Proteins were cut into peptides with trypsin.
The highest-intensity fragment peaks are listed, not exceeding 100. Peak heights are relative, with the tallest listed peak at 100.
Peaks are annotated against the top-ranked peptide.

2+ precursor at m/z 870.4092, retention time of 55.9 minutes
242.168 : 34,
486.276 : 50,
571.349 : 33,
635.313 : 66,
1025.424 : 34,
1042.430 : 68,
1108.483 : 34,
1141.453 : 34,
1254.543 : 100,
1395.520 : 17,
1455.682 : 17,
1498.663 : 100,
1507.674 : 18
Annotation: 635.31: y5, 1042.43: y8, 1141.45: y9, 1254.54: y10, 1498.66: y12, 486.28: b4
Peptide call: IQLMIVC[Carbamidomethyl]C[Carbamidomethyl]SPDFEK
Reliability: highly likely, 90%
PTMs: carbamidomethylation on C7 and carbamidomethylation on C8
Precursor mass error: -3.1 ppm
Explained intensity: 69%
Bond coverage: 5 of 13
Precursor neutral mass: 1738.804 Da